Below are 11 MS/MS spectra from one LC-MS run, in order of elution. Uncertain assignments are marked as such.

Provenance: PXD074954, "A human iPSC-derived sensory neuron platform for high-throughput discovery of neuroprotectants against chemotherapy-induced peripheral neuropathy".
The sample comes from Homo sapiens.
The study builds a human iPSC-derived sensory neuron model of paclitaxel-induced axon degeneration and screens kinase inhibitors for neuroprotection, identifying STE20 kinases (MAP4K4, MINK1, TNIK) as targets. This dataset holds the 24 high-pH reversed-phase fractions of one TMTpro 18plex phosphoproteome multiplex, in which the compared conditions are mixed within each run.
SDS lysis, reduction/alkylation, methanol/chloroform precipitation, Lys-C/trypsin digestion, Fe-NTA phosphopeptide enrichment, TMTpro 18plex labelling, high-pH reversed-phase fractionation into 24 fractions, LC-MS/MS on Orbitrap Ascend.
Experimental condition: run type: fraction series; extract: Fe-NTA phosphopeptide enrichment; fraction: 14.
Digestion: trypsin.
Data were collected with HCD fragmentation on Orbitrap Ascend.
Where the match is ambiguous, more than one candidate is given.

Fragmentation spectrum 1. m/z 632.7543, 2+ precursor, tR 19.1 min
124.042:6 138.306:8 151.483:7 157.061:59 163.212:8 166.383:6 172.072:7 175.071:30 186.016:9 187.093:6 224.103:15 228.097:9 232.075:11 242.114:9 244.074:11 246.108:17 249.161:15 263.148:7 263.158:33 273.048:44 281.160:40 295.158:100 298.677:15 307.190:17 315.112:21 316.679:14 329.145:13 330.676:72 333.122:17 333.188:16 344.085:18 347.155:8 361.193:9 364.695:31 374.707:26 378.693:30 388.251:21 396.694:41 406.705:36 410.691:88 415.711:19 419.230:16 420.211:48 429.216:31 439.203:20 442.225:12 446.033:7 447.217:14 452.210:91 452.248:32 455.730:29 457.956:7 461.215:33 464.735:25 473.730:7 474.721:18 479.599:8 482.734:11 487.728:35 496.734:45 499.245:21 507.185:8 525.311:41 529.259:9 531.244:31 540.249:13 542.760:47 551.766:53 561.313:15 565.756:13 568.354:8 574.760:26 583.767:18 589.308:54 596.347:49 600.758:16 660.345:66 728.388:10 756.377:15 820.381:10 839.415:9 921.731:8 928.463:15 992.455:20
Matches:
  (tmtpro)-M(ox)HAC(cam)TASS(ph) (prob. 0.65)
  (tmtpro)-M(ox)HAC(cam)TAS(ph)S (prob. 0.35)
The site of the modification is ambiguous.
Observed mass: 1263.494 Da
Fragment ions (top candidate): 452.210 [b5-H2O++] | 410.691 [b4++] | 660.345 [b3+] | 589.308 [b2+] | 596.347 [b3-CH4SO+] | 496.734 [b6++] | 273.048 [y2+] | 525.311 [b2-CH4SO+] | 487.728 [b6-H2O++] | 461.215 [b5++] | 452.248 [b1+] | 531.244 [b7-H2O++] | 175.071 [y2-H3PO4+] | 315.112 [int AC(cam)T-H2O] | 992.455 [b6+] | 583.767 [prec-H3PO4++] | 344.085 [y3+] | 246.108 [y3-H3PO4+] | 333.122 [int AC(cam)T] | 600.758 [prec-CH4SO++] | 756.377 [b4-CH4SO+] | 928.463 [b6-CH4SO+] | 561.313 [a2+] | 540.249 [b7++] | 820.381 [b4+] | 186.016 [y1+] | 347.155 [y4-H3PO4+] | 507.185 [y5-H3PO4+]

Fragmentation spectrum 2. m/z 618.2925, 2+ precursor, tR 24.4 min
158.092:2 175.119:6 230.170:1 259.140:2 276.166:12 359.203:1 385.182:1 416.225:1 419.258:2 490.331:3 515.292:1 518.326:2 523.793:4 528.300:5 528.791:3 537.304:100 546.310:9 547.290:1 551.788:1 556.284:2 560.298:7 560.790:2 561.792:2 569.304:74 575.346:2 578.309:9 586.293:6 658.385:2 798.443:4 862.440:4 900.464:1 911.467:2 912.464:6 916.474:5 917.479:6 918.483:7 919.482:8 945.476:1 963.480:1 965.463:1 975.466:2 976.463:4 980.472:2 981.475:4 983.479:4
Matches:
  (tmtpro)-NVGM(ox)GT(ph)TR (prob. 0.99)
Theoretical neutral mass: 1234.5702 Da
Observed mass: 1234.570 Da
Order taken from the database: M4-T6
Fragment ions: 569.304 [prec-H3PO4++] | 276.166 [y2+] | 586.293 [prec-CH4SO++] | 175.119 [y1+] | 862.440 [b6-H3PO4+] | 490.331 [a2+] | 419.258 [b1+] | 575.346 [b3+] | 259.140 [y2-NH3+] | 158.092 [y1-NH3+] | 658.385 [b4-CH4SO+] | 518.326 [b2+] | 416.225 [y4-H3PO4+] | 963.480 [b7-H3PO4+] | 359.203 [y3-H3PO4+]

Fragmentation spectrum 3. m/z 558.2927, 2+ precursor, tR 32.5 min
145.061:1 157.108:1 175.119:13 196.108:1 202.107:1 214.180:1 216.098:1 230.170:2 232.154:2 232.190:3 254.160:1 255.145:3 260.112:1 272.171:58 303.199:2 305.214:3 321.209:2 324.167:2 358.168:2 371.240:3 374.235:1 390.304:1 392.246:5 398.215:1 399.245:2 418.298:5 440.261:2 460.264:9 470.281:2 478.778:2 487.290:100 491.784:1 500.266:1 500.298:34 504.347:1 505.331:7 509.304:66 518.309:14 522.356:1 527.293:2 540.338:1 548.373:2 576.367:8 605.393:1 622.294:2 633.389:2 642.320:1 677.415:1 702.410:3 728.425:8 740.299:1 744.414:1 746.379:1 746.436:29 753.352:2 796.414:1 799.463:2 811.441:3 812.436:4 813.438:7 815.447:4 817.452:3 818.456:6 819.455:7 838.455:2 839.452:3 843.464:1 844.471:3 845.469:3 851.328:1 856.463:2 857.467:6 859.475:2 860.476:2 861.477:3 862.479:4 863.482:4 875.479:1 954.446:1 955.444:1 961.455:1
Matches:
  (tmtpro)-ITGTS(ph)PR (prob. 0.95)
Theoretical neutral mass: 1114.5708 Da
Observed mass: 1114.571 Da
Order taken from the database: T2-G3
Fragment ions: 509.304 [prec-H3PO4++] | 272.171 [y2+] | 746.436 [b5-H3PO4+] | 175.119 [y1+] | 576.367 [b3+] | 418.298 [b1+] | 255.145 [y2-NH3+] | 305.214 [cleaved tag] | 548.373 [a3+] | 254.160 [y2-H2O+] | 390.304 [a1+] | 157.108 [y1-H2O+] | 677.415 [b4+]

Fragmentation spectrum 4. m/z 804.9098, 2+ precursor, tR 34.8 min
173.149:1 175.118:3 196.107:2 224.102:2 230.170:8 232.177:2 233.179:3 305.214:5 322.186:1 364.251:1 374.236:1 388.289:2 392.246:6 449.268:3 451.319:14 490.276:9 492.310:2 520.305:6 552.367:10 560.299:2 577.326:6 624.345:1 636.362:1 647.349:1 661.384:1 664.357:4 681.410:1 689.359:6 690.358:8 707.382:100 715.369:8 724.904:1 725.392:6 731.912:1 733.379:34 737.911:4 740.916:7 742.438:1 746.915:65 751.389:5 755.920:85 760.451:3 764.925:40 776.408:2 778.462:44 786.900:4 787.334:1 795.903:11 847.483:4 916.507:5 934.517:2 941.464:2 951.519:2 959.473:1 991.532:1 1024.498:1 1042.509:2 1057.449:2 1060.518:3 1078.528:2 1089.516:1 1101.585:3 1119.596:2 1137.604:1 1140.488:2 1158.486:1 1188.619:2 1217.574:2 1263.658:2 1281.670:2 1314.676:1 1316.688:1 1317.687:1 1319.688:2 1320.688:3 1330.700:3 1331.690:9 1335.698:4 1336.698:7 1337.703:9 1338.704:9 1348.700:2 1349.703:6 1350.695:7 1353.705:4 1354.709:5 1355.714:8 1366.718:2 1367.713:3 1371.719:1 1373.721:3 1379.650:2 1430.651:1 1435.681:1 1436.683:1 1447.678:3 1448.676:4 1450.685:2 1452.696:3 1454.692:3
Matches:
  (tmtpro)-SGAGSS(ph)PETK(tmtpro) (prob. 0.99)
Theoretical neutral mass: 1607.8053 Da
Observed mass: 1607.805 Da
Order taken from the database: none
Fragment ions: 755.920 [prec-H3PO4++] | 778.462 [y4+] | 733.379 [b6-H3PO4+] | 451.319 [y1+] | 795.903 [prec-H2O++] | 552.367 [y2+] | 520.305 [b3+] | 577.326 [b4+] | 392.246 [b1+] | 305.214 [cleaved tag] | 664.357 [b5+] | 847.483 [y5-H3PO4+] | 1060.518 [b9-H3PO4+] | 760.451 [y4-H2O+] | 449.268 [b2+] | 560.299 [y9-H3PO4++] | 1140.488 [b9-H2O+] | 1119.596 [y9-H3PO4+] | 1057.449 [b8+] | 1217.574 [y9+] | 492.310 [a3+] | 934.517 [y6-H3PO4+] | 1089.516 [y7+] | 636.362 [a5+] | 364.251 [a1+] | 991.532 [y7-H3PO4+] | 959.473 [b8-H3PO4+] | 681.410 [y3+]

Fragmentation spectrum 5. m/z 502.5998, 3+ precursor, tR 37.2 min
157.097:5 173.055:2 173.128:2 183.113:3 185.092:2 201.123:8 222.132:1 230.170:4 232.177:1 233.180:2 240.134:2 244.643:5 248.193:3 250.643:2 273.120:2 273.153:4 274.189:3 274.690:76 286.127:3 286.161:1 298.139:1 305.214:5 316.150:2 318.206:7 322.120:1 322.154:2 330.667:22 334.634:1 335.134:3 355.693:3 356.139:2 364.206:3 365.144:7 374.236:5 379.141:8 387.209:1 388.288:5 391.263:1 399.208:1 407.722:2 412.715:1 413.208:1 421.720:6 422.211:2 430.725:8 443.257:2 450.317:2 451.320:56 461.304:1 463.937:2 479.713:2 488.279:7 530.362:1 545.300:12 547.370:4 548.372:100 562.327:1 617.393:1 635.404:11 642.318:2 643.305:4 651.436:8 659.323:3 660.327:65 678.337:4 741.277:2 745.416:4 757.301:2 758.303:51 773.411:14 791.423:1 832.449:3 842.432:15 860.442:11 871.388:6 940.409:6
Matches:
  (tmtpro)-S(ph)NGDLSPK(tmtpro) (prob. 0.99)
Theoretical neutral mass: 1504.7784 Da
Observed mass: 1504.778 Da
Order taken from the database: S1-D4
Fragment ions: 548.372 [y2+] | 274.690 [y2++] | 660.327 [b4-H3PO4+] | 451.320 [y1+] | 758.303 [b4+] | 773.411 [b5-H3PO4+] | 545.300 [b3-H3PO4+] | 860.442 [b6-H3PO4+] | 635.404 [y3+] | 201.123 [int LS] | 488.279 [b2-H3PO4+] | 318.206 [y3++] | 871.388 [b5+] | 940.409 [b6-H2O+] | 157.097 [int SP-CO] | 305.214 [cleaved tag] | 183.113 [int LS-H2O] | 173.128 [int LS-CO] | 741.277 [b4-NH3+] | 316.150 [int DLS] | 185.092 [int SP] | 173.055 [int GD] | 530.362 [y2-H2O+] | 617.393 [y3-H2O+] | 298.139 [int DLS-H2O]

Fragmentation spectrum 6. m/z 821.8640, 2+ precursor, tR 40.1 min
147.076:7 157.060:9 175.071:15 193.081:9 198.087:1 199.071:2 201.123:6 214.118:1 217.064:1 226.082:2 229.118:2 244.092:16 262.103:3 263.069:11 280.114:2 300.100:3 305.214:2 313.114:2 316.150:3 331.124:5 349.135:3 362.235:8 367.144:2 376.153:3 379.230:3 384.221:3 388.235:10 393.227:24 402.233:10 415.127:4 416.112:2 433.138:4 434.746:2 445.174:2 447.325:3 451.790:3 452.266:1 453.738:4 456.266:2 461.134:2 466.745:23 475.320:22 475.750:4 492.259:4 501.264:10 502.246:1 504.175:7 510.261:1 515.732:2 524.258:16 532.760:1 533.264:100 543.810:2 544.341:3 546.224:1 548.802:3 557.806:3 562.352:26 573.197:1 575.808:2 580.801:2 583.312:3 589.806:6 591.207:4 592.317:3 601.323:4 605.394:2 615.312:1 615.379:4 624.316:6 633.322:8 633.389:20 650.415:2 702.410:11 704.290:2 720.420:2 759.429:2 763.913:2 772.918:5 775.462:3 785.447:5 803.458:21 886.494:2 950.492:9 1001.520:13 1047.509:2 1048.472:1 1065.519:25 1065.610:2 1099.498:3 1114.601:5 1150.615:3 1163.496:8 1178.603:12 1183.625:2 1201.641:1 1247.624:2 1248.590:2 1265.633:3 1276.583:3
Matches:
  (tmtpro)-GLSAST(ph)M(ox)DLSSSS (prob. 0.70)
  (tmtpro)-GLSAS(ph)TM(ox)DLSSSS (prob. 0.30)
The site of the modification is ambiguous.
Observed mass: 1641.713 Da
Fragment ions (top candidate): 562.352 [b3+] | 1065.519 [b8-H3PO4+] | 475.320 [b2+] | 803.458 [b6-H3PO4+] | 633.389 [b4+] | 175.071 [y2-H2O+] | 1178.603 [b9-H3PO4+] | 702.410 [b5-H2O+] | 193.081 [y2+] | 950.492 [b7-H3PO4+] | 1163.496 [b8+] | 362.235 [b1+] | 615.379 [b4-H2O+] | 447.325 [a2+] | 316.150 [int DLS] | 262.103 [y3-H2O+] | 1276.583 [b9+] | 1265.633 [b10-H3PO4+] | 544.341 [b3-H2O+] | 349.135 [y4-H2O+] | 376.153 [int M(ox)DL] | 1099.498 [b8-CH4SO+] | 367.144 [y4+] | 720.420 [b5+] | 605.394 [a4+] | 280.114 [y3+] | 1248.590 [a9+] | 305.214 [cleaved tag] | 1048.472 [b7+]

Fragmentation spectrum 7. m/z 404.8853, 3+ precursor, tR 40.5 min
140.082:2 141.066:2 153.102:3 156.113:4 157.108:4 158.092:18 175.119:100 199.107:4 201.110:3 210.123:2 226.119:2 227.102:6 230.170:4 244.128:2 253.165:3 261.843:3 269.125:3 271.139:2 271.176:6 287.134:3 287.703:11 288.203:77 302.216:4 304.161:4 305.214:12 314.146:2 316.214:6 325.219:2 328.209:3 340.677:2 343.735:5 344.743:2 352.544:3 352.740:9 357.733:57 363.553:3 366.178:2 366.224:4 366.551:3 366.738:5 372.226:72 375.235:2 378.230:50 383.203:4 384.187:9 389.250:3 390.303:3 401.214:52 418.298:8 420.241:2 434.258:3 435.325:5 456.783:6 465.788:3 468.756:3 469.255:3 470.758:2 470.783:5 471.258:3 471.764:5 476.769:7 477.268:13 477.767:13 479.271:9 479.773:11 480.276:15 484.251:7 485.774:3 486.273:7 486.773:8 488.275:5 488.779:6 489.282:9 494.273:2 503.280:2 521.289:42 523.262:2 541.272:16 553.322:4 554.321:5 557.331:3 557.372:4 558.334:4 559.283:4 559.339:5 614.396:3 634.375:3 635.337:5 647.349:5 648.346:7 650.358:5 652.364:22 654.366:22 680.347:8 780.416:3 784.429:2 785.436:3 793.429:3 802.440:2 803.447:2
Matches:
  (tmtpro)-LRGT(ph)PER (prob. 0.99)
Theoretical neutral mass: 1211.6348 Da
Observed mass: 1211.634 Da
Order taken from the database: none
Fragment ions: 175.119 [y1+] | 372.226 [prec-H3PO4+++] | 357.733 [b4-H3PO4++] | 401.214 [y3+] | 158.092 [y1-NH3+] | 541.272 [y5-H3PO4+] | 305.214 [cleaved tag] | 287.703 [b2++] | 384.187 [y3-NH3+] | 418.298 [b1+] | 484.251 [y4-H3PO4+] | 227.102 [int PE] | 316.214 [b3++] | 470.783 [b6-H3PO4++] | 199.107 [int PE-CO] | 383.203 [y3-H2O+] | 304.161 [y2+] | 157.108 [y1-H2O+] | 557.372 [b2-NH3+] | 201.110 [y3++] | 390.303 [a1+] | 614.396 [b3-NH3+] | 287.134 [y2-NH3+] | 271.139 [y5-H3PO4++]

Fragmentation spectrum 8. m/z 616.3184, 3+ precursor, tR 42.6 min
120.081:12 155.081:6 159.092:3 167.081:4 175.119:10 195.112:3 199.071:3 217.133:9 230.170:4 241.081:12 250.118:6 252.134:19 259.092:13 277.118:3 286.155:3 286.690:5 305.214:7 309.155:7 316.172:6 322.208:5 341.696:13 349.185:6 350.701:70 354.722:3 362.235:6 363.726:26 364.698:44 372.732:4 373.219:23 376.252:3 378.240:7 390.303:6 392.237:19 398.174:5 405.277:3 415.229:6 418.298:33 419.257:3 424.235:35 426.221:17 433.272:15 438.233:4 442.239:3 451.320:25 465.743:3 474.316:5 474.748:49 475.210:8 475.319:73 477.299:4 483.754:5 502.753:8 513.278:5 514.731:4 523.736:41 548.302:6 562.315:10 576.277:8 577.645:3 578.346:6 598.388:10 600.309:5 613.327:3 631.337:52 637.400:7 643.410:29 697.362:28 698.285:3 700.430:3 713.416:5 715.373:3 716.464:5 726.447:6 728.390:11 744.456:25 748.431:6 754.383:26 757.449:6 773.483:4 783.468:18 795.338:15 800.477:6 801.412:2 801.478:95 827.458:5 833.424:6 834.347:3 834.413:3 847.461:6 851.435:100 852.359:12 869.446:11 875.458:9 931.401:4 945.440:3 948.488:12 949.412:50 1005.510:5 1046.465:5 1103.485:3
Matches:
  (tmtpro)-LGPATGPPGPSAS(ph)PTR (prob. 0.98)
Theoretical neutral mass: 1845.9311 Da
Observed mass: 1845.933 Da
Order taken from the database: P3-A4, S11-S13, P14-T15
Fragment ions: 851.435 [y9-H3PO4+] | 801.478 [b6+] | 475.319 [b2+] | 949.412 [y9+] | 474.748 [y10-H3PO4++] | 523.736 [y10++] | 418.298 [b1+] | 643.410 [b4+] | 697.362 [y7-H3PO4+] | 754.383 [y8-H3PO4+] | 744.456 [b5+] | 373.219 [y3+] | 252.134 [int GPP] | 783.468 [b6-H2O+] | 426.221 [y9-H3PO4++] | 795.338 [y7+] | 852.359 [y8+] | 948.488 [y10-H3PO4+] | 175.119 [y1+] | 475.210 [y9++] | 309.155 [int GPPG] | 305.214 [cleaved tag] | 349.185 [y7-H3PO4++] | 155.081 [int GP] | 726.447 [b5-H2O+] | 390.303 [a1+] | 1005.510 [y11-H3PO4+] | 716.464 [a5+] | 600.309 [y6-H3PO4+] | 513.278 [y5-H3PO4+] | 398.174 [y7++] | 1046.465 [y10+] | 514.731 [y10-H2O++] | 773.483 [a6+] | 931.401 [y9-H2O+] | 698.285 [y6+] | 195.112 [int PP] | 442.239 [y4-H3PO4+] | 834.347 [y8-H2O+] | 1103.485 [y11+]

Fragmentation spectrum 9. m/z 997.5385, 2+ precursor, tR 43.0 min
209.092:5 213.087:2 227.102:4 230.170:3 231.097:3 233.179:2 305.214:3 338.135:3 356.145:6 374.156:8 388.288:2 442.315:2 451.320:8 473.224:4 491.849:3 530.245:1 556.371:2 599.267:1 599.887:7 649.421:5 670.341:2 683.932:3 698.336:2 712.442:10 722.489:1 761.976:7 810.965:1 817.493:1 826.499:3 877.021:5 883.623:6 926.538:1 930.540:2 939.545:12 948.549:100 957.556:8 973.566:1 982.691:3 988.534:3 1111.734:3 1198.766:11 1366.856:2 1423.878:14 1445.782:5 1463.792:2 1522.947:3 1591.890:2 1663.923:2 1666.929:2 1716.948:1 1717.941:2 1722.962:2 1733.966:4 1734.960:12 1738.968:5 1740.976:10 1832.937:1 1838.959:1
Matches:
  (ac)-TTEVGS(ph)VSEVK(tmtpro)K(tmtpro) (prob. 0.99)
Theoretical neutral mass: 1993.0630 Da
Observed mass: 1993.062 Da
Order taken from the database: T1-E3
Fragment ions: 948.549 [prec-H3PO4++] | 1423.878 [y8-H3PO4+] | 1198.766 [y5+] | 712.442 [y8-H3PO4++] | 374.156 [b3+] | 451.320 [y1+] | 761.976 [y9-H3PO4++] | 356.145 [b3-H2O+] | 883.623 [y2+] | 649.421 [y6++] | 877.021 [y11-H3PO4++] | 1445.782 [b11-H3PO4+] | 473.224 [b4+] | 227.102 [b2-H2O+] | 982.691 [y3+] | 683.932 [y7-H3PO4++] | 988.534 [prec-H2O++] | 826.499 [y10-H3PO4++] | 231.097 [int TE] | 1111.734 [y4+] | 305.214 [cleaved tag] | 1522.947 [y9-H3PO4+] | 1366.856 [y7-H3PO4+] | 698.336 [b7-H3PO4+] | 213.087 [int TE-H2O] | 599.267 [b6-H3PO4+] | 810.965 [y9++] | 530.245 [b5+]

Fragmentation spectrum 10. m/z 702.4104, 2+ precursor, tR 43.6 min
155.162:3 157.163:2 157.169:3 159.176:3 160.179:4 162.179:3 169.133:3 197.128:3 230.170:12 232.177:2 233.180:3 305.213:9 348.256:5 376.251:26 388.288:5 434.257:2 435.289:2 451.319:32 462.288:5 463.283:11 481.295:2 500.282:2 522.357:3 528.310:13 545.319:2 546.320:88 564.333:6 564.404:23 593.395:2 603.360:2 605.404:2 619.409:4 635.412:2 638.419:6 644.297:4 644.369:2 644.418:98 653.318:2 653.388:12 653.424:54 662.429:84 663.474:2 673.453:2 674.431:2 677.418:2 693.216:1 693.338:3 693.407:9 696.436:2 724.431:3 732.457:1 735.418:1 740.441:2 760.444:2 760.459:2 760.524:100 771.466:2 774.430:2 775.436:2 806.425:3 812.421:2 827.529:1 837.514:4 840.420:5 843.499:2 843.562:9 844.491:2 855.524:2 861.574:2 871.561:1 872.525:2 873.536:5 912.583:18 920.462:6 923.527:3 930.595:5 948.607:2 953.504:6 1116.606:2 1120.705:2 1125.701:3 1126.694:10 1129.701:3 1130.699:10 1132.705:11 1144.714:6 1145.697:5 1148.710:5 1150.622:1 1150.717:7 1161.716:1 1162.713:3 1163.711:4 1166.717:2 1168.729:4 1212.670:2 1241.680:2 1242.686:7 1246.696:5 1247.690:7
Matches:
  (tmtpro)-AST(ph)PVLK(tmtpro) (prob. 0.98)
Theoretical neutral mass: 1402.8082 Da
Observed mass: 1402.806 Da
Order taken from the database: none
Fragment ions: 760.524 [y4+] | 546.320 [b3-H3PO4+] | 653.424 [prec-H3PO4++] | 451.319 [y1+] | 376.251 [b1+] | 564.404 [y2+] | 463.283 [b2+] | 843.562 [y5-H3PO4+] | 305.213 [cleaved tag] | 693.407 [prec-H2O++] | 953.504 [b6+] | 348.256 [a1+] | 930.595 [y6-H3PO4+] | 840.420 [b5+] | 644.297 [b3+] | 169.133 [int PV-CO] | 923.527 [y5-H2O+] | 197.128 [int PV] | 663.474 [y3+] | 855.524 [b6-H3PO4+] | 812.421 [a5+] | 435.289 [a2+]

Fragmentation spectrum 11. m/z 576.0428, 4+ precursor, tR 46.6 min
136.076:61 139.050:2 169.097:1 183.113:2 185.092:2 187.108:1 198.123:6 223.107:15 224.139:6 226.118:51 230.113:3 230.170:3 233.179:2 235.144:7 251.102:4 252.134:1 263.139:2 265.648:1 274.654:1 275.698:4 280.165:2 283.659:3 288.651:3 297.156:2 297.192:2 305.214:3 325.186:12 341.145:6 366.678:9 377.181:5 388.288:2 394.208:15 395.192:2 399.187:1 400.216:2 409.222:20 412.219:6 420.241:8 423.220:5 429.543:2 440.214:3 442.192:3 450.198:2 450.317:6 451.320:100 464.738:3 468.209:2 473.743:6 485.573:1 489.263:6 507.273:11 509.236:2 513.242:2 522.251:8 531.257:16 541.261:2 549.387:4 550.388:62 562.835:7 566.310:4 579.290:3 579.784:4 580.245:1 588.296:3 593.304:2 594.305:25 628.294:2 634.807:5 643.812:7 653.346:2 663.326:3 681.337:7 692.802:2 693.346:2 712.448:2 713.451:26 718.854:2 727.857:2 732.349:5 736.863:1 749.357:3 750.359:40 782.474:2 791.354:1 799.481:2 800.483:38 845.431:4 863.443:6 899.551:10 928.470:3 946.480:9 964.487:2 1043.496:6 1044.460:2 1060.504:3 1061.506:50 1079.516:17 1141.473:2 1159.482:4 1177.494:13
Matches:
  (tmtpro)-DSSSS(ph)LTDPQVSYVK(tmtpro) (prob. 0.90)
  (tmtpro)-DSSS(ph)SLTDPQVSYVK(tmtpro) (prob. 0.05)
The site of the modification is ambiguous.
Theoretical neutral mass: 2300.1434 Da
Observed mass: 2300.142 Da
Order taken from the database: S5-D8, P9-Q10
Fragment ions (top candidate): 451.320 [y1+] | 550.388 [y2+] | 136.076 [imm. Y] | 226.118 [int PQ] | 750.359 [b5-H3PO4+] | 800.483 [y4+] | 713.451 [y3+] | 594.305 [b3+] | 1079.516 [b8-H3PO4+] | 223.107 [int SY-CO] | 1177.494 [b8+] | 325.186 [int PQV] | 507.273 [b2+] | 899.551 [y5+] | 420.241 [b1+] | 681.337 [b4+] | 562.835 [y7++] | 235.144 [int YV-CO] | 412.219 [int PQVS] | 489.263 [b2-H2O+] | 863.443 [b6-H3PO4+] | 341.145 [int DPQ] | 198.123 [int PQ-CO] | 845.431 [y12-H2O++] | 251.102 [int SY] | 566.310 [a3+] | 1159.482 [b8-H2O+] | 275.698 [y2++] | 663.326 [b4-H2O+] | 305.214 [cleaved tag] | 440.214 [int DPQV] | 442.192 [int TDPQ] | 964.487 [b7-H3PO4+] | 782.474 [y4-H2O+] | 1044.460 [b7-H2O+] | 653.346 [a4+] | 263.139 [int YV] | 169.097 [int VS-H2O] | 187.108 [int VS]